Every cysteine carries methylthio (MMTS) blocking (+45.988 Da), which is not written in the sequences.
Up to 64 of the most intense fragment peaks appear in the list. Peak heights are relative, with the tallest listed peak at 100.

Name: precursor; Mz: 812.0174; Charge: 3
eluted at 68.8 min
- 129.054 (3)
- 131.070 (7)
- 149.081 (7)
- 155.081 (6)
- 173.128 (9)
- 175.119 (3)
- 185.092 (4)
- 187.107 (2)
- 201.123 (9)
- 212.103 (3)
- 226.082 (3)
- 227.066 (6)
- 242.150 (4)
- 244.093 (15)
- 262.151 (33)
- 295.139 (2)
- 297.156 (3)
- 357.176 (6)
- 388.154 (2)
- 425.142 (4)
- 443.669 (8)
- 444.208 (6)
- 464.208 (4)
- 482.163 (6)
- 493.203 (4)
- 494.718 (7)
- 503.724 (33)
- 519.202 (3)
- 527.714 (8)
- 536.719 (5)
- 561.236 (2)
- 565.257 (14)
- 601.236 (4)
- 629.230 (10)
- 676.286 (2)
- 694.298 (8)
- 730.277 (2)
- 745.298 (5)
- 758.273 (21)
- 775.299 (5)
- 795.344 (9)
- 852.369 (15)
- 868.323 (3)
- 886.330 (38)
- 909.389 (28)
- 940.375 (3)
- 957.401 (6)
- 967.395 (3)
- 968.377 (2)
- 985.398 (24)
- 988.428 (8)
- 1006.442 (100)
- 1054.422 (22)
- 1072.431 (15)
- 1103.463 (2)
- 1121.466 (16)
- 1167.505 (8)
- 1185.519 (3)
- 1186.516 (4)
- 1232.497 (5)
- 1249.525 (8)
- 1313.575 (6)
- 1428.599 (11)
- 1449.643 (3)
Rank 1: DGDHGFEQVSLQDPGGTETSDSR (prob. 99%)
Intensity explained: 92%
Bonds covered: 18 of 22
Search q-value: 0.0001
Measured neutral mass: 2433.030 Da
Annotated peaks: int. PG = 155.08; int. SL-CO = 173.13; y1+ = 175.12; int. VS = 187.11; int. SL = 201.12; int. PGG = 212.10; int. LQ = 242.15; int. QD = 244.09; y2+ = 262.15; int. EQV = 357.18; b4+ = 425.14; b8++ = 443.67; int. EQVS = 444.21; y4+ = 464.21; b5+ = 482.16; b9++ = 493.20; y10-H2O++ = 494.72; y10++ = 503.72; b10-H2O++ = 527.71; b10++ = 536.72; y11++ = 561.24; y5+ = 565.26; a6+ = 601.24; b6+ = 629.23; y6-H2O+ = 676.29; y6+ = 694.30; a7+ = 730.28; b7+ = 758.27; y7+ = 795.34; y8+ = 852.37; b8-H2O+ = 868.32; b8+ = 886.33; y9+ = 909.39; a9+ = 957.40; b9-H2O+ = 967.40; b9-NH3+ = 968.38; b9+ = 985.40; y10-H2O+ = 988.43; y10+ = 1006.44; b10-H2O+ = 1054.42; b10+ = 1072.43; y11-H2O+ = 1103.46; y11+ = 1121.47; b11-H2O+ = 1167.51; b11+ = 1185.52; b11+ isotope = 1186.52; y12-NH3+ = 1232.50; y12+ = 1249.53; b12+ = 1313.58; b13+ = 1428.60; y14+ = 1449.64

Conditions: Sample source (organism): Marchantia polymorpha. The peptides result from digestion with trypsin. The measurements used Orbitrap Exploris 480 as the mass spectrometer and HCD for fragmentation.